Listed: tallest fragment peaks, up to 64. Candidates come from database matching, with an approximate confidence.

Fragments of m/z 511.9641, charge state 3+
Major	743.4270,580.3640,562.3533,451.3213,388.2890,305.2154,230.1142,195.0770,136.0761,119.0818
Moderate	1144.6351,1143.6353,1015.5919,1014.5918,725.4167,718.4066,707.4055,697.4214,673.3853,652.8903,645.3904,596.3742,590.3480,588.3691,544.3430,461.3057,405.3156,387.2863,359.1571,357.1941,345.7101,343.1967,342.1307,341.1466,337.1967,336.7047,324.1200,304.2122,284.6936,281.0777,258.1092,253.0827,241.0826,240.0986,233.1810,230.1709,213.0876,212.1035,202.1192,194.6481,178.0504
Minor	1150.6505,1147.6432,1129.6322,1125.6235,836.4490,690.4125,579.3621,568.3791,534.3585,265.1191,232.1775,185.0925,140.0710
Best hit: TQEK(tmtpro)YEK(tmtpro)
Chance of being right: 99%
Molecular formula: C56[13C]14H114N12[15N]4O21 | Monoisotopic mass: 1532.8696 Da | Error: +0.6 ppm | Explained intensity: 55% | Protein match: Protein kinase C and casein kinase substrate in neurons protein 1 (Pacsin1, Q61644) | Position in protein: 202-208 | Measured neutral mass: 1532.870 Da
What each peak is: immonium Y = 136.0761; a2 = 202.1192; b2-H2O = 212.1035; b2-NH3 = 213.0876; b2 = 230.1142; QE-H2O internal = 240.0986; QE internal = 258.1092; cleaved tag = 305.2154; b3-H2O = 341.1466; b3-NH3 = 342.1307; b3 = 359.1571; y1 = 451.3213; y2-H2O = 562.3533; K(tmtpro)Y-CO internal = 568.3791; y4-H2O²⁺ = 579.3621; y2 = 580.3640; y4²⁺ = 588.3691; K(tmtpro)Y internal = 596.3742; y5²⁺ = 652.8903; QEK(tmtpro) internal = 690.4125; y3-H2O = 725.4167; y3 = 743.4270

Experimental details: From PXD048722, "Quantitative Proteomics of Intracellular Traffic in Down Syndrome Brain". Organism(s): Mus musculus. Experimental condition: strain: Ts65Dn x B6C3F1 offspring; material: cerebral cortex synaptic fraction; extract: Triton-insoluble synaptic fraction. Protease for the digest: trypsin. Instrument | Orbitrap Fusion.